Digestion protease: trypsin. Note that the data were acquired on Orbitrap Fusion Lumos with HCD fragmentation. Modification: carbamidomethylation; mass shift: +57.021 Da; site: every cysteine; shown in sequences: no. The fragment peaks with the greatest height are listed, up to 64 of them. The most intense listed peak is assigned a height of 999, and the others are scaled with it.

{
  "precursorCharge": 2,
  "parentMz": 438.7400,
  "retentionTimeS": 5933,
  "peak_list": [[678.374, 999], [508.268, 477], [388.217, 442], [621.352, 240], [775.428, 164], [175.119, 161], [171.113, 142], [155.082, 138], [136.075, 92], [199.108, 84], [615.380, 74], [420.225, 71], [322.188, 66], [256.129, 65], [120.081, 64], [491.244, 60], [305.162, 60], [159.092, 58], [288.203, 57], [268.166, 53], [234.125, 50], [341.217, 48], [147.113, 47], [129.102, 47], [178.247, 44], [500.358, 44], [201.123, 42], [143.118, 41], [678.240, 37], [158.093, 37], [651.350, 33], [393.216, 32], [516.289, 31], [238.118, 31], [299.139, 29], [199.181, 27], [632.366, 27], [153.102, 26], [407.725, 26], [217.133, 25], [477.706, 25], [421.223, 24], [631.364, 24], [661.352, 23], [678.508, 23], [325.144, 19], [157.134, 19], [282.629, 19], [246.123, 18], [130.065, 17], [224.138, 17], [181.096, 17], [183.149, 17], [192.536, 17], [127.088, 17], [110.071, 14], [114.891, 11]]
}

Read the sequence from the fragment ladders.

The precursor has m/z 438.7400 and charge 2+, which gives a neutral mass of 875.465 Da.

For the y series, read from the C-terminus and start from water plus a proton (19.018):
y1 175.119: +156.101 = R
y2 322.188: +147.069 = F
y3 508.268: +186.080 = W
y4 621.352: +113.084 = L/I
y5 678.374: +57.022 = G
y6 775.428: +97.054 = P
MH+ - last y ion: 101.04 = T

b series, N-terminal residue first, counted from a proton (1.007):
b2 199.108: +198.101 = a gap consistent with P + T
b3 256.129: +57.021 = G

The peptide comes out as TPGIWFR, calculated mass 875.465 Da. The ladders do not distinguish L from I.

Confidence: 0.99
Annotated peaks: y5 at 678.374, y3 at 508.268, y6++ at 388.217, y4 at 621.352, y6 at 775.428, y1 at 175.119, a2 at 171.113, int. PG at 155.082, b2 at 199.108, y2 at 322.188, b3 at 256.129, Imm-F at 120.081, y3-NH3 at 491.244, y2-NH3 at 305.162, Imm-W at 159.092, int. PGI at 268.166, y1-NH3 at 158.093, b3-H2O at 238.118, y5-NH3 at 661.352, b2-H2O at 181.096, int. PG-CO at 127.088